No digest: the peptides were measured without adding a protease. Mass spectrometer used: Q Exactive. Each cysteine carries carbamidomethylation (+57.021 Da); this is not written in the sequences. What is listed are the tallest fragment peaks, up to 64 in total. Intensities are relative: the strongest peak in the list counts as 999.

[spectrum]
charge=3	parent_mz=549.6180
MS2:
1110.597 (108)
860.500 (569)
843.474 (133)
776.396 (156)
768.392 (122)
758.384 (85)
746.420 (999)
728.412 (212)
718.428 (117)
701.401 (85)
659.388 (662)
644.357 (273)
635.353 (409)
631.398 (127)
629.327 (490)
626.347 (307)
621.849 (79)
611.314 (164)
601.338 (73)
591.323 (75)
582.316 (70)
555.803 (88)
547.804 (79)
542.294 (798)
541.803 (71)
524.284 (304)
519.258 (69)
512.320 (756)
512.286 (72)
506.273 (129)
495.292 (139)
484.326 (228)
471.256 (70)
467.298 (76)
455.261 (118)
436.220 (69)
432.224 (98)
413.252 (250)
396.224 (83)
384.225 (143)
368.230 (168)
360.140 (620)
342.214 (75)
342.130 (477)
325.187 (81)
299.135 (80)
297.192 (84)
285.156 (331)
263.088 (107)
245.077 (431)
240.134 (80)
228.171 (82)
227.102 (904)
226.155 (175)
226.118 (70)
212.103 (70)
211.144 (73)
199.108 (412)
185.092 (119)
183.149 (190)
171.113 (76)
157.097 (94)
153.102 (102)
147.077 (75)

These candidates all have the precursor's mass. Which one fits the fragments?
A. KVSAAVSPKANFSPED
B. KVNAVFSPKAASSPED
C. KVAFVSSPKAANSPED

Select B (KVNAVFSPKAASSPED). b and y ions with a match: 4 for A, 10 for B and 4 for C.

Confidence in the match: 99%
Fragment annotation: 157.097 (internal-SP-CO) | 171.113 (internal-AV) | 185.092 (internal-SP) | 199.108 (internal-PE-CO) | 211.144 (b(2)-NH3) | 226.155 (internal-PK) | 227.102 (internal-PE) | 228.171 (b(2)) | 245.077 (y(2)-H2O) | 263.088 (y(2)) | 285.156 (internal-VNA) | 297.192 (internal-PKA) | 325.187 (b(3)-NH3) | 342.130 (y(3)-H2O) | 342.214 (b(3)) | 360.140 (y(3)) | 368.230 (internal-PKAA) | 384.225 (internal-VNAV) | 396.224 (b(4)-NH3) | 413.252 (b(4)) | 432.224 (internal-NAVF) | 455.261 (internal-PKAAS) | 484.326 (a(5)) | 495.292 (b(5)-NH3) | 512.320 (b(5)) | 542.294 (internal-PKAASS) | 635.353 (b(13)-H2O^2) | 644.357 (b(13)^2) | 659.388 (b(6)) | 718.428 (a(7)) | 728.412 (b(7)-H2O) | 746.420 (b(7)) | 843.474 (b(8))